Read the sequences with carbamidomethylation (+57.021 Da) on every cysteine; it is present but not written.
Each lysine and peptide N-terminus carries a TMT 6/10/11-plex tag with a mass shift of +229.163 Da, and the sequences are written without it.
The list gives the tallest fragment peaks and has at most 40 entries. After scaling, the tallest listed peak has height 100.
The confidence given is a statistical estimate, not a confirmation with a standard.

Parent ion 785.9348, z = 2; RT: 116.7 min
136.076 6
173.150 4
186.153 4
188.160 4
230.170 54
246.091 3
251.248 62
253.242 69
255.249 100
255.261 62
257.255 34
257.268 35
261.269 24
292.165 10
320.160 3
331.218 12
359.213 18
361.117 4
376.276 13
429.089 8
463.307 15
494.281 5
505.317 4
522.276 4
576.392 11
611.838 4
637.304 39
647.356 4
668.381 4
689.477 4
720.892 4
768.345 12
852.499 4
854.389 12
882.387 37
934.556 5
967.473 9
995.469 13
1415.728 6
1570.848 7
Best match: EYDMNIISK - 99%
Mods: only the fixed ones | Error: +4.6 ppm | Intensity explained: 38% | Backbone bonds with an ion: 8 of 8 | Protein: Chromosome 11 open reading frame 54 (A0A3Q2CDL4) | Organism: Cyprinodon variegatus | Order not shown by the fragments: none
Matched peaks:
intact tag: 230.170
b(3)+: 637.304
b(5)+: 882.387
b(1)+: 359.213
y(2)+: 463.307
b(6)+: 995.469
y(1)+: 376.276
a(1)+: 331.218
b(4)+: 768.345
a(5)+: 854.389
y(3)+: 576.392
a(6)+: 967.473
precursor+: 1570.848
imm Y: 136.076
a(2)+: 494.281
y(6)+: 934.556
b(2)+: 522.276
internal DMN: 361.117
y(4)+: 689.477

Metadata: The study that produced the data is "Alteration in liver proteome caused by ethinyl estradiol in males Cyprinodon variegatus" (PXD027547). The sample originates from Cyprinodon variegatus. Experimental condition: run type: fraction series; material: liver; sex: male; TMT mix: 5 ethinyl estradiol 100 ng/L pools and 5 solvent control (DMSO) pools; time: 7 days exposure. Protein cleavage by trypsin. The measurements were made on LTQ Orbitrap Elite.